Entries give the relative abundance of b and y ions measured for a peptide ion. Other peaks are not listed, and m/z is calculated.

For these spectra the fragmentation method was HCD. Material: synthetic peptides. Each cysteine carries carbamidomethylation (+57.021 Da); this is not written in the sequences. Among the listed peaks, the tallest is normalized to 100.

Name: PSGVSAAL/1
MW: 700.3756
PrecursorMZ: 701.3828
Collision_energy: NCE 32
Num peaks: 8
185.092 31 b2
203.139 15 y2
242.114 75 b3
341.182 100 b4
361.208 4 y4
428.214 35 b5
499.251 32 b6
570.288 35 b7

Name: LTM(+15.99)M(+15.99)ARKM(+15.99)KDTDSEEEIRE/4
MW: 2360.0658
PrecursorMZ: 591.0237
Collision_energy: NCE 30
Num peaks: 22
148.060 4 y1
215.139 29 b2
304.162 29 y2
338.169 3 y5++
417.246 60 y3
490.896 12 b12+++
519.907 11 b13+++
546.288 79 y4
562.921 21 b14+++
605.936 15 b15+++
648.950 5 b16+++
667.307 10 y16+++
675.331 100 y5
716.319 62 y17+++
735.841 7 b12++
736.348 8 b6
738.678 8 b18+++
750.001 86 y18+++
779.357 10 b13++
804.373 25 y6
843.878 16 b14++
891.405 26 y7

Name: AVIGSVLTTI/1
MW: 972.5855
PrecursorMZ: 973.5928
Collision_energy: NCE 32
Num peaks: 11
171.113 56 b2
233.150 26 y2
284.197 51 b3
334.197 12 y3
341.218 58 b4
428.250 100 b5
447.281 7 y4
527.319 74 b6
640.403 19 b7
741.451 7 b8
803.487 4 y8

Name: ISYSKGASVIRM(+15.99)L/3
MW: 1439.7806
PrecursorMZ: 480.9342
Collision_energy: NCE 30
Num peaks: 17
132.102 6 y1
201.123 21 b2
435.238 8 y3
495.792 21 y9++
539.308 24 y10++
548.323 17 y4
620.840 37 y11++
647.391 5 y5
655.350 9 b12++
664.356 100 y12++
734.423 13 y6
794.404 2 b8
805.460 7 y7
862.482 34 y8
893.473 1 b9
990.576 4 y9
1077.609 5 y10

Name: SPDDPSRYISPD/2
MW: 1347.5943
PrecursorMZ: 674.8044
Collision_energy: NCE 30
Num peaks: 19
185.092 15 b2
231.098 100 y2
300.119 11 b3
318.130 33 y3
415.146 21 b4
459.701 5 b8++
467.735 2 y8++
516.243 5 b9++
559.759 6 b10++
608.286 1 b11++
631.288 5 y11++
755.332 3 b7
837.410 2 y7
918.395 7 b8
934.463 32 y8
1031.479 23 b9
1049.490 6 y9
1118.511 32 b10
1164.517 8 y10